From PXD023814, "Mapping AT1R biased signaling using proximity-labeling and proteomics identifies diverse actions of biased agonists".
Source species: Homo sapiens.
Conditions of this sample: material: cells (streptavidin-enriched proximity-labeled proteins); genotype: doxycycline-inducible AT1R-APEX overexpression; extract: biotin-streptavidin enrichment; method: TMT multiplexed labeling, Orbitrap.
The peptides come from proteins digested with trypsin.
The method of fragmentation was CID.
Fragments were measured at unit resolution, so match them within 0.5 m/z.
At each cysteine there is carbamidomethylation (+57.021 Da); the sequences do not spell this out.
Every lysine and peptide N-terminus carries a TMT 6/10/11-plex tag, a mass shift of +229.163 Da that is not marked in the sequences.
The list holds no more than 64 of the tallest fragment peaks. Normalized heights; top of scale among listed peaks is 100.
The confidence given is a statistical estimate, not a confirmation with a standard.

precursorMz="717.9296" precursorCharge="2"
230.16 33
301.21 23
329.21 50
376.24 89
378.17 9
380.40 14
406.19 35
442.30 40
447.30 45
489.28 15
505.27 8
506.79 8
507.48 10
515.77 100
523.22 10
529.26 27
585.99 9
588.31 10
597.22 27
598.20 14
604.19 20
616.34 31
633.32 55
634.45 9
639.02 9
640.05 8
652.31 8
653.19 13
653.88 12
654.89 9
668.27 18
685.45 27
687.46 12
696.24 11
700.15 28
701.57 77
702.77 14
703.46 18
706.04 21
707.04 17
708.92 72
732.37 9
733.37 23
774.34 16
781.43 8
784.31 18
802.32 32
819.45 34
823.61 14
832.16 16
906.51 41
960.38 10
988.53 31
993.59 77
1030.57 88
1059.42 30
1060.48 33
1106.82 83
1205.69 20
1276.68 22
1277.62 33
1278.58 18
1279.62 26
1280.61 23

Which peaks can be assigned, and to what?
376.24 y1 +K
447.30 y2 +A
633.32 y3 +W
819.45 y4 +W
906.51 y5 +S
993.59 y6 +S
329.21 b1 +V
442.30 b2 +L
529.26 b3 +S
616.34 b4 +S
802.32 b5 +W
988.53 b6 +W
1059.42 b7 +A
301.21 a1
708.92 parent-H2O 2+
634.45 y3 M+1

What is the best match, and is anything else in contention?
VLSSWWAK, confident, 99%

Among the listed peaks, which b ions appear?
b1, b2, b3, b4, b5, b6 and b7.